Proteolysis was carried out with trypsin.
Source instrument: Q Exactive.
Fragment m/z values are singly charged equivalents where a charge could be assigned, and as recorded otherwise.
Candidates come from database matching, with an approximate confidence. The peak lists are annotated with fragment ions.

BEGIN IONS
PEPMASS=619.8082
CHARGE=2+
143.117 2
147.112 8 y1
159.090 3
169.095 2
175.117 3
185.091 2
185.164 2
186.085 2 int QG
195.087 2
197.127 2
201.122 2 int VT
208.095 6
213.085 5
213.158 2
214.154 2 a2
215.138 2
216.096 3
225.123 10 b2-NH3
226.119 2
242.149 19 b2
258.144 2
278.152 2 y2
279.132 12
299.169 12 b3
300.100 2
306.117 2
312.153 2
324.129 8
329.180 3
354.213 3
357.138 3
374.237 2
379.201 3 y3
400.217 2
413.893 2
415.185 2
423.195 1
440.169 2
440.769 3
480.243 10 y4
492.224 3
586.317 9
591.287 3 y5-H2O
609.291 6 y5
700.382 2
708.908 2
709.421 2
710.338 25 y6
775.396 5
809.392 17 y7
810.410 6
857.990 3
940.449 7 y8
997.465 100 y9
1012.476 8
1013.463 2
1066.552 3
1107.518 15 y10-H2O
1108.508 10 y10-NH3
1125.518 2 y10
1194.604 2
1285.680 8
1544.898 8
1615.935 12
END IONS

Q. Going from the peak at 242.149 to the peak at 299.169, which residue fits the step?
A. The two peaks differ by 57.020; this matches glycine (G), residue mass 57.021.

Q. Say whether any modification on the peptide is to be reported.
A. No modifications to list.

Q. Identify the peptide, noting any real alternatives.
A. LQGMVTETTMK
Estimated probability: 0.99

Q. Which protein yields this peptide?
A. Kinesin-like protein KIF23 (KIF23, Q02241), residues 614 to 624.

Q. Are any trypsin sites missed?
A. No site was missed.

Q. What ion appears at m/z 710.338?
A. m/z 710.338 corresponds to y6, i.e. the last 6 residues (TETTMK), charge 1+.